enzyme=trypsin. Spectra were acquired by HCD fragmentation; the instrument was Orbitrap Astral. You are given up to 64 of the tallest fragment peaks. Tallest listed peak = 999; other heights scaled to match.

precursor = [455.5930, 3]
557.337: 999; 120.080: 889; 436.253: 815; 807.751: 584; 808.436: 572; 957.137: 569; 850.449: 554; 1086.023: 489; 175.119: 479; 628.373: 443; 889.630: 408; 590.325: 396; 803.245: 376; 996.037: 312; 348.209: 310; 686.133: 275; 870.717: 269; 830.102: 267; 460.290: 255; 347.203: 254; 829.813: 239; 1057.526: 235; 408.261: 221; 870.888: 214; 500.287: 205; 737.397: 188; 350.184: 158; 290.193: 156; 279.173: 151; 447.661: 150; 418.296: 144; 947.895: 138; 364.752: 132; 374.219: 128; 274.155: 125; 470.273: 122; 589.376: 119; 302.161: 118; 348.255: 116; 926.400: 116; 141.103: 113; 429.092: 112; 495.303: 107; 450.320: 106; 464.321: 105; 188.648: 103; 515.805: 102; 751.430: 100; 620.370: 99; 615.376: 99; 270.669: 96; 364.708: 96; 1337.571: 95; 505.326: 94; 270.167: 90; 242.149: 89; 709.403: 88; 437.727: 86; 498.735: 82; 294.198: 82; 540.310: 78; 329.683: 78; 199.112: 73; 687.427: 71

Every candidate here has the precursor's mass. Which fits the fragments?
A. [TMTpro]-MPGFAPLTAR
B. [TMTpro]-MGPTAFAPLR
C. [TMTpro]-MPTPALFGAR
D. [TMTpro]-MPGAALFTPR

Selected: A, [TMTpro]-MPGFAPLTAR. Per candidate, the matched b and y ions number 10 for A, 3 for B, 2 for C and 3 for D.

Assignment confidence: very strong
Peak annotations: 120.080 immonium F, 175.119 y1, 270.167 y5-H2O(2+), 279.173 y5(2+), 347.203 y3, 408.261 a1, 436.253 b1, 460.290 y4, 540.310 y5-NH3, 557.337 y5, 590.325 b3, 628.373 y6, 709.403 a4, 737.397 b4, 808.436 b5